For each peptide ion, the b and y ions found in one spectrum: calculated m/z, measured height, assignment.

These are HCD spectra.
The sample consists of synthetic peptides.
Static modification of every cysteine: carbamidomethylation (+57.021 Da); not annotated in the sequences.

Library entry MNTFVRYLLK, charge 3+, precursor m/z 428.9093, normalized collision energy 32
pico 147.113 intens. 100 y1
pico 246.091 intens. 18 b2
pico 260.197 intens. 38 y2
pico 346.726 intens. 4 y5++
pico 347.138 intens. 3 b3
pico 373.281 intens. 4 y3
pico 396.261 intens. 11 y6++
pico 469.795 intens. 21 y7++
pico 520.319 intens. 42 y8++
pico 536.344 intens. 3 y4
pico 577.340 intens. 49 y9++
pico 692.445 intens. 14 y5
pico 791.514 intens. 31 y6
pico 938.582 intens. 35 y7
pico 1039.630 intens. 4 y8

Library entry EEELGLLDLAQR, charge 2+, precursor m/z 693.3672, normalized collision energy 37
pico 175.119 intens. 50 y1
pico 259.092 intens. 32 b2
pico 303.178 intens. 7 y2
pico 374.215 intens. 16 y3
pico 388.135 intens. 13 b3
pico 487.299 intens. 66 y4
pico 602.326 intens. 44 y5
pico 715.410 intens. 50 y6
pico 828.494 intens. 21 y7
pico 885.515 intens. 100 y8
pico 998.599 intens. 27 y9
pico 1127.642 intens. 11 y10

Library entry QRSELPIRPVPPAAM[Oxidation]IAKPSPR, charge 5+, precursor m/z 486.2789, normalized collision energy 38
pico 175.119 intens. 22 y1
pico 251.124 intens. 3 b4++
pico 272.172 intens. 8 y2
pico 285.167 intens. 7 b2
pico 292.679 intens. 3 y5++
pico 327.526 intens. 3 b8+++
pico 359.204 intens. 3 y3
pico 372.199 intens. 6 b3
pico 384.740 intens. 3 y7++
pico 456.257 intens. 85 y4
pico 458.258 intens. 12 y8++
pico 490.785 intens. 21 b8++
pico 493.776 intens. 14 y9++
pico 501.242 intens. 82 b4
pico 529.295 intens. 11 y10++
pico 539.312 intens. 17 b9++
pico 577.821 intens. 28 y11++
pico 584.352 intens. 41 y5
pico 588.846 intens. 100 b10++
pico 605.354 intens. 8 y17+++
pico 614.326 intens. 15 b5
pico 626.348 intens. 8 y12++
pico 637.372 intens. 3 b11++
pico 655.389 intens. 49 y6
pico 690.394 intens. 4 b19+++
pico 756.936 intens. 3 b14++
pico 768.473 intens. 24 y7
pico 824.462 intens. 4 b7
pico 986.545 intens. 3 y9
pico 986.562 intens. 3 b18++

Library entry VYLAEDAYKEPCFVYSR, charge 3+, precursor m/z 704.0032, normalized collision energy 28
pico 175.119 intens. 4 y1
pico 262.151 intens. 3 y2
pico 263.139 intens. 92 b2
pico 376.223 intens. 27 b3
pico 425.214 intens. 11 y3
pico 447.260 intens. 6 b4
pico 464.721 intens. 17 y7++
pico 524.283 intens. 8 y4
pico 576.303 intens. 2 b5
pico 593.290 intens. 12 y9++
pico 671.351 intens. 10 y5
pico 674.821 intens. 11 y10++
pico 691.330 intens. 3 b6
pico 710.340 intens. 12 y11++
pico 762.367 intens. 2 b7
pico 767.853 intens. 27 y12++
pico 831.382 intens. 4 y6
pico 832.375 intens. 43 y13++
pico 867.893 intens. 79 y14++
pico 924.435 intens. 98 y15++
pico 924.929 intens. 100 b15++
pico 925.430 intens. 52 b8
pico 928.435 intens. 53 y7
pico 1005.967 intens. 17 y16++
pico 1057.477 intens. 21 y8
pico 1182.568 intens. 3 b10
pico 1185.572 intens. 8 y9
pico 1348.635 intens. 4 y10
pico 1419.673 intens. 1 y11
pico 1534.699 intens. 1 y12

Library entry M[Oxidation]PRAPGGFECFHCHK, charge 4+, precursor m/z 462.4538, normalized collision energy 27
pico 147.113 intens. 25 y1
pico 201.102 intens. 3 b3++
pico 236.620 intens. 6 b4++
pico 284.172 intens. 5 y2
pico 285.147 intens. 4 b5++
pico 291.134 intens. 3 y4++
pico 313.658 intens. 5 b6++
pico 364.668 intens. 2 y5++
pico 388.829 intens. 7 y8+++
pico 401.197 intens. 5 b3
pico 407.836 intens. 3 y9+++
pico 444.202 intens. 13 y3
pico 444.684 intens. 13 y6++
pico 459.194 intens. 26 y11+++
pico 472.234 intens. 33 b4
pico 509.205 intens. 29 y7++
pico 534.907 intens. 7 y13+++
pico 567.258 intens. 100 y14+++
pico 581.261 intens. 15 y4
pico 582.739 intens. 18 y8++
pico 611.250 intens. 38 y9++
pico 626.308 intens. 3 b6
pico 639.761 intens. 76 y10++
pico 683.329 intens. 4 b7
pico 688.287 intens. 8 y11++
pico 723.806 intens. 2 y12++
pico 728.330 intens. 6 y5
pico 830.398 intens. 2 b8
pico 888.360 intens. 6 y6
pico 1017.403 intens. 2 y7

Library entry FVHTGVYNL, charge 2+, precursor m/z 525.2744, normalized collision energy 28
pico 132.102 intens. 32 y1
pico 246.145 intens. 28 y2
pico 247.144 intens. 4 b2
pico 321.174 intens. 2 b6++
pico 384.203 intens. 20 b3
pico 402.706 intens. 5 b7++
pico 409.208 intens. 5 y3
pico 459.727 intens. 6 b8++
pico 485.251 intens. 11 b4
pico 542.272 intens. 22 b5
pico 641.341 intens. 100 b6
pico 666.346 intens. 1 y6
pico 803.405 intens. 3 y7
pico 804.404 intens. 52 b7
pico 918.447 intens. 46 b8

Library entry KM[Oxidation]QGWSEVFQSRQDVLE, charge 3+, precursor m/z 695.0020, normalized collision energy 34
pico 148.060 intens. 100 y1
pico 261.145 intens. 49 y2
pico 276.138 intens. 7 b2
pico 324.152 intens. 2 b5++
pico 367.668 intens. 1 b6++
pico 404.196 intens. 2 b3
pico 432.189 intens. 3 b7++
pico 461.218 intens. 1 b4
pico 481.724 intens. 1 b8++
pico 647.297 intens. 6 b5
pico 734.329 intens. 4 b6
pico 740.854 intens. 2 b12++
pico 759.400 intens. 3 y6
pico 804.883 intens. 2 b13++
pico 846.432 intens. 8 y7
pico 862.396 intens. 37 b14++
pico 911.931 intens. 13 b15++
pico 962.440 intens. 7 b8
pico 968.473 intens. 4 b16++
pico 974.490 intens. 8 y8
pico 1121.559 intens. 4 y9

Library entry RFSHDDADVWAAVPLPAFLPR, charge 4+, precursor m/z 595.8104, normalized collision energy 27
pico 264.638 intens. 1 b4++
pico 272.172 intens. 2 y2
pico 350.711 intens. 41 y6++
pico 379.664 intens. 1 b6++
pico 385.256 intens. 1 y3
pico 407.253 intens. 1 y7++
pico 410.516 intens. 2 b10+++
pico 415.183 intens. 1 b7++
pico 434.195 intens. 5 b11+++
pico 455.779 intens. 13 y8++
pico 457.874 intens. 4 b12+++
pico 472.696 intens. 6 b8++
pico 490.897 intens. 3 b13+++
pico 505.313 intens. 2 y9++
pico 522.231 intens. 14 b9++
pico 528.268 intens. 1 b4
pico 532.324 intens. 8 y4
pico 603.361 intens. 5 y5
pico 615.270 intens. 29 b10++
pico 643.295 intens. 1 b5
pico 650.789 intens. 100 b11++
pico 686.307 intens. 82 b12++
pico 700.414 intens. 62 y6
pico 735.842 intens. 13 b13++
pico 758.322 intens. 1 b6
pico 784.368 intens. 1 b14++
pico 813.498 intens. 3 y7
pico 840.910 intens. 1 b15++
pico 910.551 intens. 50 y8
pico 944.386 intens. 2 b8
pico 1009.619 intens. 1 y9
pico 1043.454 intens. 9 b9
pico 1080.656 intens. 1 y10
pico 1229.533 intens. 1 b10
pico 1371.608 intens. 1 b12
pico 1470.676 intens. 1 b13

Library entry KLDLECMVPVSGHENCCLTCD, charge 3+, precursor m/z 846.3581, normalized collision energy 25
pico 134.045 intens. 4 y1
pico 294.075 intens. 100 y2
pico 357.213 intens. 3 b3
pico 380.189 intens. 2 b6++
pico 395.123 intens. 42 y3
pico 445.709 intens. 2 b7++
pico 470.297 intens. 2 b4
pico 495.243 intens. 12 b8++
pico 508.207 intens. 4 y4
pico 543.770 intens. 3 b9++
pico 668.238 intens. 3 y5
pico 759.371 intens. 7 b6
pico 774.797 intens. 6 y13++
pico 798.381 intens. 3 b14++
pico 855.403 intens. 8 b15++
pico 890.411 intens. 14 b7
pico 935.418 intens. 14 b16++
pico 989.479 intens. 32 b8
pico 1015.434 intens. 32 b17++
pico 1071.976 intens. 55 b18++
pico 1122.499 intens. 57 b19++
pico 1185.601 intens. 3 b10

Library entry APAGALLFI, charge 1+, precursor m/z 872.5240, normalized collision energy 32
pico 169.097 intens. 11 b2
pico 240.134 intens. 4 b3
pico 279.170 intens. 13 y2
pico 297.156 intens. 63 b4
pico 368.193 intens. 52 b5
pico 481.277 intens. 100 b6
pico 594.361 intens. 55 b7
pico 741.429 intens. 21 b8
pico 801.487 intens. 3 y8

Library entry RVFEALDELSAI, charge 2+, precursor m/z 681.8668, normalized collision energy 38
pico 132.102 intens. 27 y1
pico 203.139 intens. 23 y2
pico 256.177 intens. 3 b2
pico 290.171 intens. 3 y3
pico 358.708 intens. 3 b6++
pico 403.245 intens. 5 b3
pico 416.222 intens. 2 b7++
pico 480.743 intens. 2 b8++
pico 532.288 intens. 19 b4
pico 532.298 intens. 19 y5
pico 580.801 intens. 1 b10++
pico 603.325 intens. 39 b5
pico 716.409 intens. 39 b6
pico 831.436 intens. 96 b7
pico 831.446 intens. 96 y8
pico 960.479 intens. 100 b8
pico 960.488 intens. 100 y9
pico 1073.563 intens. 11 b9
pico 1160.595 intens. 9 b10
pico 1231.632 intens. 5 b11